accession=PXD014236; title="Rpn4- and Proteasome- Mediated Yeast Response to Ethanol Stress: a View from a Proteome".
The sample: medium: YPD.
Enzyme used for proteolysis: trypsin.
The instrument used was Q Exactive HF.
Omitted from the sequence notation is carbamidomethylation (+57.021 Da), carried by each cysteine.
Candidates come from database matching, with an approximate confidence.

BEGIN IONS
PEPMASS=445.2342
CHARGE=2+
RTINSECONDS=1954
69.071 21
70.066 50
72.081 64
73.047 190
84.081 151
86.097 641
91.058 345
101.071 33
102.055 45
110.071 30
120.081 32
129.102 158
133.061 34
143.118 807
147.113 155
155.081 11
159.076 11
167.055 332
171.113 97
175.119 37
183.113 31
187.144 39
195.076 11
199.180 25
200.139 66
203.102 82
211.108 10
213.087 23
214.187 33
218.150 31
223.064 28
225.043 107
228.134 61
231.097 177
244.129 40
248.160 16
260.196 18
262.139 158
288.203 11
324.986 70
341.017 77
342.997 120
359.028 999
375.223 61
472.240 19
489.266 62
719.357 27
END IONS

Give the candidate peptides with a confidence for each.
GITENLDK [high, 99%]

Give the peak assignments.
imm K-NH3 84.081, imm L/I 86.097, imm E 102.055, y1-H2O 129.102, a2 143.118, y1 147.113, b2 171.113, y2-H2O 244.129, y2 262.139, y3 375.223, y4-NH3 472.240, y4 489.266, y6 719.357

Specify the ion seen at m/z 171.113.
m/z 171.113 = b2; the first 2 residues (GI), charge 1+.

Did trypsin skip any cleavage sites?
None present.

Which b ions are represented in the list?
b2.